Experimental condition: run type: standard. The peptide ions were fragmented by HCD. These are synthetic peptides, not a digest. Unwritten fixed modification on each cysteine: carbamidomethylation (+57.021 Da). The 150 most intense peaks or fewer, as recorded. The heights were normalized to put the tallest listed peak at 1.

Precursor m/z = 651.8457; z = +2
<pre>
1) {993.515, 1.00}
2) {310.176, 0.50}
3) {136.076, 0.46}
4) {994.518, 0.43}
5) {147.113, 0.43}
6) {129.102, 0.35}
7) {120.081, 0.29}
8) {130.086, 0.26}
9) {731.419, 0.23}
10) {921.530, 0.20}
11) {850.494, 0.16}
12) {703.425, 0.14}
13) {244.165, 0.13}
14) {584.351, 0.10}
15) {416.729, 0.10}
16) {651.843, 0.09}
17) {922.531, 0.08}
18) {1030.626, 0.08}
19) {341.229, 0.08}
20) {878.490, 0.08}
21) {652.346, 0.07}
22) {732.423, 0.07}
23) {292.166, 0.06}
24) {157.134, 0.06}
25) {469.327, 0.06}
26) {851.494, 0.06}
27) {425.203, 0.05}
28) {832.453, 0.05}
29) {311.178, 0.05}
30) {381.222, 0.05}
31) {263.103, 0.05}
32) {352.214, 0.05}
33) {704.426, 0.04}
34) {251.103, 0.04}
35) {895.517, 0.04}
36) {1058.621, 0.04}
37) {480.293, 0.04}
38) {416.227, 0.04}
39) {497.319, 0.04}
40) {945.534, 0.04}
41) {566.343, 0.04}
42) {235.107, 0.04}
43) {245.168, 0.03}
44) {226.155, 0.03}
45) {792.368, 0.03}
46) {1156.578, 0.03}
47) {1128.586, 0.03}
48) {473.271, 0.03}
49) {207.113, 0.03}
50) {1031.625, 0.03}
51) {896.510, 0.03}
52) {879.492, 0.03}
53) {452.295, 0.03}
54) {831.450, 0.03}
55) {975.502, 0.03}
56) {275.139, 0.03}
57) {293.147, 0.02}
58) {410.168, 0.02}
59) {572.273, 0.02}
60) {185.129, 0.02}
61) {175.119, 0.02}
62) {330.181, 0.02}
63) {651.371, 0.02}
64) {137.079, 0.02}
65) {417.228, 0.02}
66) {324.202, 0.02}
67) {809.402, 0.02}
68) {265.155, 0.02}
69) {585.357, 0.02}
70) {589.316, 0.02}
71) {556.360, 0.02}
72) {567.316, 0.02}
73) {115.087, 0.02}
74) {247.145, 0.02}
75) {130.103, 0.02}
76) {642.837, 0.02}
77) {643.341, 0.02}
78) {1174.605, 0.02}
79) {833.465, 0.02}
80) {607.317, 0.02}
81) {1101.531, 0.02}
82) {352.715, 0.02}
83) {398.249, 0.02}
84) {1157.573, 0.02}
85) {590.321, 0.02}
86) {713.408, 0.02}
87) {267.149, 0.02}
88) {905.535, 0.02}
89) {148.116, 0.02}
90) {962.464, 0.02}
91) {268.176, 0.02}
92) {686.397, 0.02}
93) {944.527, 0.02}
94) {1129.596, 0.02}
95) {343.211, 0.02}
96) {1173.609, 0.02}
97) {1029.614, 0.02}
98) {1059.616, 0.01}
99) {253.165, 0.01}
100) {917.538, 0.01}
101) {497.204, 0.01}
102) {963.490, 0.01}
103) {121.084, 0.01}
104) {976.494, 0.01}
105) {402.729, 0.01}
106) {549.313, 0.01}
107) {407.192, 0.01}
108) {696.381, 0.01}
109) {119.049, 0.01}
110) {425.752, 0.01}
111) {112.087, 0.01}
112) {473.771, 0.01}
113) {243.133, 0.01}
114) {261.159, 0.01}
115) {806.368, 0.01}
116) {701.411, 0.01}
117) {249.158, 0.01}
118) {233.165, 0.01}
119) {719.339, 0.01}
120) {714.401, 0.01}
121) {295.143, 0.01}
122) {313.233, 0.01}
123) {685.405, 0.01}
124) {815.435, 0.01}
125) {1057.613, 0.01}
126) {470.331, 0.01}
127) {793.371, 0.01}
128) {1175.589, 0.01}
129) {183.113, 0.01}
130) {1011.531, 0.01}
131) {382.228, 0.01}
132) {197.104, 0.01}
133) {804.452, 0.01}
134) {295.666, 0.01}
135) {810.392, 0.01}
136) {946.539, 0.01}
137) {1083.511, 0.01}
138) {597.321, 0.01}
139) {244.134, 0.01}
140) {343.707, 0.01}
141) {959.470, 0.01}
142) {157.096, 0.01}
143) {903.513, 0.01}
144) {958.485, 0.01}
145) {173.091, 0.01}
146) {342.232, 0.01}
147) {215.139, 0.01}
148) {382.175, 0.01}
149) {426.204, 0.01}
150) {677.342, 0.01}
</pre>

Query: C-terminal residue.
Lysine, i.e. K.

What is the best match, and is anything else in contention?
ALRGVSFFDYK
Chance of being right: 0.99

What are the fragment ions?
147.113 -> y1, 310.176 -> y2, 425.203 -> y3, 572.273 -> y4, 719.339 -> y5, 806.368 -> y6, 962.464 -> y8, 185.129 -> b2, 341.229 -> b3, 398.249 -> b4, 497.319 -> b5, 584.351 -> b6, 731.419 -> b7, 878.490 -> b8, 993.515 -> b9, 1156.578 -> b10, 129.102 -> y1-H2O, 130.086 -> y1-NH3, 292.166 -> y2-H2O, 293.147 -> y2-NH3, 407.192 -> y3-H2O, 1101.531 -> y9-NH3, 607.317 -> y10-H2O^2+, 324.202 -> b3-NH3, 381.222 -> b4-NH3, 480.293 -> b5-NH3, 566.343 -> b6-H2O, 713.408 -> b7-H2O, 975.502 -> b9-H2O, 157.134 -> a2, 313.233 -> a3, 469.327 -> a5, 556.360 -> a6, 703.425 -> a7, 850.494 -> a8, 1128.586 -> a10, 642.837 -> precursor-H2O^2+, 651.843 -> precursor^2+, 157.096 -> internal GV, 207.113 -> internal SF-CO, 235.107 -> internal SF, 263.103 -> internal FD, 267.149 -> internal FF-CO, 295.143 -> internal FF, 382.175 -> internal SFF, 410.168 -> internal FFD, 497.204 -> internal SFFD, 112.087 -> R-NH3 immonium, 120.081 -> F immonium, 136.076 -> Y immonium, 121.084 -> F immonium iso1, 137.079 -> Y immonium iso1, 148.116 -> y1 iso1, 311.178 -> y2 iso1, 342.232 -> b3 iso1, 382.228 -> b4-NH3 iso1, 426.204 -> y3 iso1, 470.331 -> a5 iso1, 585.357 -> b6 iso1, 643.341 -> precursor-H2O^2+ iso1, 652.346 -> precursor^2+ iso1, 704.426 -> a7 iso1, 732.423 -> b7 iso1, 851.494 -> a8 iso1, 879.492 -> b8 iso1, 994.518 -> b9 iso1, 1129.596 -> a10 iso1, 1157.573 -> b10 iso1

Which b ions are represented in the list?
b2, b3, b4, b5, b6, b7, b8, b9 and b10.